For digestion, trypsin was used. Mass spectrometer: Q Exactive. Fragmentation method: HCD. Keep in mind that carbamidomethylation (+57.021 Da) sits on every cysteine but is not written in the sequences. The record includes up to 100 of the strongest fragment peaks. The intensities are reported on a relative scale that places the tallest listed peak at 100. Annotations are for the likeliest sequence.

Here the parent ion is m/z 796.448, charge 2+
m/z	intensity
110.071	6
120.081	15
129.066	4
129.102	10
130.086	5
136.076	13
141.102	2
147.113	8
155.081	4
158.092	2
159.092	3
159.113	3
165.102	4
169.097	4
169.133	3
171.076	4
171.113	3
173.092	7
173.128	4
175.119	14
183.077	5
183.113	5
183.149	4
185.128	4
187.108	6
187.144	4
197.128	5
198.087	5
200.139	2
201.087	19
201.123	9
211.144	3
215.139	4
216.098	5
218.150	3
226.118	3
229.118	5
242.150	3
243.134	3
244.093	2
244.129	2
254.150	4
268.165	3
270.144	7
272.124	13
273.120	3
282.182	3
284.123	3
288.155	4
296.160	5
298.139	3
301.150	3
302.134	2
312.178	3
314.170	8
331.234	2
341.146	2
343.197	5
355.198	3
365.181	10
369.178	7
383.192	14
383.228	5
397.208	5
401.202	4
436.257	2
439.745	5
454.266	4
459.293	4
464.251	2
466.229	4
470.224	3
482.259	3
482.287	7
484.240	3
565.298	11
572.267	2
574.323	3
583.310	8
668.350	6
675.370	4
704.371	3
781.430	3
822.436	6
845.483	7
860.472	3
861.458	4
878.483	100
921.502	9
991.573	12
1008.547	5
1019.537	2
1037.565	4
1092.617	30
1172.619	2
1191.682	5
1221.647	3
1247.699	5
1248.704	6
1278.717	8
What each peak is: y1 175.12 | y2 312.18 | y4 482.29 | y6 668.35 | y7 781.43 | y8 878.48 | y8 2+ 439.75 | y9 991.57 | y10 1092.62 | y11 1191.68 | y12 1278.72 | b2 201.09 | b3 314.17 | b4 401.20 | y1-NH3 158.09 | y8-H2O 860.47 | y8-NH3 861.46 | b2-H2O 183.08 | b3-H2O 296.16 | b4-H2O 383.19 | b5-H2O 482.26 | b6-H2O 583.31 | a2 173.09 | int. SV-CO 159.11 | int. SV-H2O 169.10 | int. LG 171.11 | int. LS-CO 173.13 | int. LS-H2O 183.11 | int. IP-CO 183.15 | int. AL 185.13 | int. SV 187.11 | int. TI-CO 187.14 | int. TI-H2O 197.13 | int. LS 201.12 | int. IP 211.14 | int. TI 215.14 | int. GEG 244.09 | int. PLG 268.17 | int. SVT-H2O 270.14 | int. SVT 288.16 | int. PLGE 397.21 | imm H 110.07
Candidate peptides:
1. EALSVTIPLGEGIHR (0.99)
Chemical formula: C70H118N20O22; Calculated monoisotopic mass: 1590.8730 Da; Explained intensity: 57%; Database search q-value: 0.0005; Order not fixed by the main ion series: E1-A2, G10-E11, G12-I13